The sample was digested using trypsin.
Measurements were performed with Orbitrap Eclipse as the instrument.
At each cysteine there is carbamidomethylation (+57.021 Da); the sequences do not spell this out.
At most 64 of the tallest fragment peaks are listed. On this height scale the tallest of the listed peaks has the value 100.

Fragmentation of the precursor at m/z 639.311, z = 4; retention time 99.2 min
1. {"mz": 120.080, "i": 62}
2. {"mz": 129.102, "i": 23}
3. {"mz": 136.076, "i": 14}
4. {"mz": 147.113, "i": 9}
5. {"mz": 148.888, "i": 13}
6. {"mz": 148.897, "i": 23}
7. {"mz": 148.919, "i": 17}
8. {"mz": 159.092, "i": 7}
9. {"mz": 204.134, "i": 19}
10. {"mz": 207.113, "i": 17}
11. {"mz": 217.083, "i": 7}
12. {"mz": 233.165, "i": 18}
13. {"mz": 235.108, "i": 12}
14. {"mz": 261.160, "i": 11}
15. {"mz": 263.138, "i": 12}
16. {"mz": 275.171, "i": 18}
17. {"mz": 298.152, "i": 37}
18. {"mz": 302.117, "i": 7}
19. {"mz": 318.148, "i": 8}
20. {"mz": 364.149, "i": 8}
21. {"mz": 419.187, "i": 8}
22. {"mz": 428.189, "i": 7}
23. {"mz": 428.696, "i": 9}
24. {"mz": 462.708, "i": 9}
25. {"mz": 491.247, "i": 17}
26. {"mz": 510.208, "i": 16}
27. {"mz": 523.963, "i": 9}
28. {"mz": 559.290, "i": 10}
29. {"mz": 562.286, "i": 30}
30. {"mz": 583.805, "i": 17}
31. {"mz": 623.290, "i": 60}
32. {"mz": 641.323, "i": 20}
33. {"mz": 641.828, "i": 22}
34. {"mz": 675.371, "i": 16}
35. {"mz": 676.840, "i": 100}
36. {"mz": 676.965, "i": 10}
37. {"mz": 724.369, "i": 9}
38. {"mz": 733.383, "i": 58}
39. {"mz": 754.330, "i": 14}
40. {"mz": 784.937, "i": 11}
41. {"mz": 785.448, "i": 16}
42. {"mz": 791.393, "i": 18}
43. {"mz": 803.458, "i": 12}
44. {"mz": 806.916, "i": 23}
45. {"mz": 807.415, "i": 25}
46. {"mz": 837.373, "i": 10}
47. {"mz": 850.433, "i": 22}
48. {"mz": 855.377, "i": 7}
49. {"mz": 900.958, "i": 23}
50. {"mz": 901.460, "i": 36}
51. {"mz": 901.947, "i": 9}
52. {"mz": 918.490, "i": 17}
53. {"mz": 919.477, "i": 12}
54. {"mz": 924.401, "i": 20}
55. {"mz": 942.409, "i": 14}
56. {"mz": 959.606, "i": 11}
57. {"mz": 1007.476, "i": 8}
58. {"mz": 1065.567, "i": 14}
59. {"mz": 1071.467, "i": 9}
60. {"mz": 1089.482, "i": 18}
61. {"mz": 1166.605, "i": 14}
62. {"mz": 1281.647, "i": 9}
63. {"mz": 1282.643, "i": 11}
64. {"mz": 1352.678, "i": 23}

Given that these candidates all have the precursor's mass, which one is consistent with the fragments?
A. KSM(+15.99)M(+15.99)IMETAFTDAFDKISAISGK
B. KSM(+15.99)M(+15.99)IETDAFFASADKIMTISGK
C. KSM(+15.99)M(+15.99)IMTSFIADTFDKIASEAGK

Answer: C
Count the b and y ions that match: 6 for A, 5 for B and 26 for C.

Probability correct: 0.99
Ion assignments: 120.080 (immonium F), 129.102 (y1-H2O+), 147.113 (y1+), 204.134 (y2+), 207.113 (SF-CO internal), 217.083 (DT internal), 233.165 (FI-CO internal), 235.108 (SF internal), 261.160 (FI internal), 275.171 (y3+), 364.149 (DTF internal), 419.187 (b7-H2O++), 428.189 (b7++), 462.708 (b8-H2O++), 491.247 (y5+), 510.208 (b4+), 559.290 (b5-CH4SO+), 562.286 (y6+), 583.805 (y11++), 623.290 (b5+), 641.323 (y12++), 641.828 (y12++ isotope), 675.371 (y7+), 676.840 (y13++), 724.369 (y14-H2O++), 733.383 (y14++), 754.330 (b6+), 785.448 (y8-H2O+), 803.458 (y8+), 806.916 (y15++), 807.415 (y15++ isotope), 837.373 (b7-H2O+), 850.433 (y16++), 855.377 (b7+), 900.958 (y17++), 901.460 (y9-NH3+), 918.490 (y9+), 924.401 (b8-H2O+), 942.409 (b8+), 1065.567 (y10+), 1071.467 (b9-H2O+), 1089.482 (b9+), 1166.605 (y11+), 1281.647 (y12+), 1282.643 (y12+ isotope), 1352.678 (y13+)